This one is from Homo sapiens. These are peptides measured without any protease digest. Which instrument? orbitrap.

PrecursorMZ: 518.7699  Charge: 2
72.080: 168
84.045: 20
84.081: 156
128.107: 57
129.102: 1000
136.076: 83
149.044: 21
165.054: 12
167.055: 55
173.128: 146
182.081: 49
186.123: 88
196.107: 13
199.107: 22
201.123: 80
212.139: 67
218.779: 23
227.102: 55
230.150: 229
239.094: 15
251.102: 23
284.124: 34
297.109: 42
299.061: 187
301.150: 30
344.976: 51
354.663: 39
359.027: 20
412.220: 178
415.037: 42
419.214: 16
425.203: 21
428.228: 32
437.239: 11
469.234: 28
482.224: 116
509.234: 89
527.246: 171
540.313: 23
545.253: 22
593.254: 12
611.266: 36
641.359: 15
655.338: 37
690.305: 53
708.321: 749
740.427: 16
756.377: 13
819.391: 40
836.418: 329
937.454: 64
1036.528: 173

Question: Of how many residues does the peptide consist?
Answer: 9 residues.

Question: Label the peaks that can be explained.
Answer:
  72.08 imm(V)
  84.05 imm(E-H2O)
  84.08 imm(K-NH3)
  136.08 imm(Y)
  173.13 a(2)
  182.08 y(1)
  186.12 internal GK
  199.11 internal PE-CO
  201.12 b(2)
  212.14 internal TK-H2O
  227.10 internal PE
  230.15 internal TK
  284.12 internal PEG
  297.11 y(2)
  301.15 internal GKD
  354.66 y(6)++
  412.22 internal KPEG
  425.20 y(3)
  428.23 b(8)++
  469.23 y(8)++
  482.22 y(4)
  527.25 internal PEGKD
  593.25 y(5)-H2O
  611.27 y(5)
  690.31 y(6)-H2O
  708.32 y(6)
  740.43 b(7)
  819.39 y(7)-NH3
  836.42 y(7)
  937.45 y(8)
  1036.53 prec

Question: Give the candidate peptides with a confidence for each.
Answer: VTKPEGKDY
Match confidence: very strong
Could also be: none